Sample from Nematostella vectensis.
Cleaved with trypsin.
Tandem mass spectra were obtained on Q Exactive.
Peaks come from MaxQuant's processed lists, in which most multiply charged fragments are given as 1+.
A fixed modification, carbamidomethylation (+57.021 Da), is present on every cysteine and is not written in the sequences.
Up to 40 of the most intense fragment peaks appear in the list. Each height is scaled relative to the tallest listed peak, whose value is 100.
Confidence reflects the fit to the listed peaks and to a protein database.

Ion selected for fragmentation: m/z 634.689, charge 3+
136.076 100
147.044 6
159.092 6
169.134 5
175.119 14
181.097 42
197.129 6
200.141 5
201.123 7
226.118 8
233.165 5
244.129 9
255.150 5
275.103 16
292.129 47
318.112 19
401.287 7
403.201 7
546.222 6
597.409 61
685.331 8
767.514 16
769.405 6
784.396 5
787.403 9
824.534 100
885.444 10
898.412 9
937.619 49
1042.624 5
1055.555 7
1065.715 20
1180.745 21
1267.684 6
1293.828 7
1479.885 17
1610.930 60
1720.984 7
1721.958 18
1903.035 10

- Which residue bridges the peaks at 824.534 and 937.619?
  The residue mass of leucine or isoleucine (L/I) is 113.084, which matches the gap of 113.085.

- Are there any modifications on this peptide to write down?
  The answer is no.

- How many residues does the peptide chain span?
  17 residues.

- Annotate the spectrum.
  136.076 imm(Y), 169.134 PV-28 internal, 175.119 y1, 197.129 PV internal, 244.129 DK internal, 275.103 b2-17, 292.129 b2, 318.112 MAD internal, 401.287 y3, 597.409 y5, 767.514 y7, 824.534 y8, 937.619 y9, 1065.715 y10, 1180.745 y11, 1293.828 y12, 1479.885 y14, 1610.930 y15, 1720.984 y16-18, 1721.958 y16-17

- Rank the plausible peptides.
  YQMADIDKIGGLPVLLR - 99%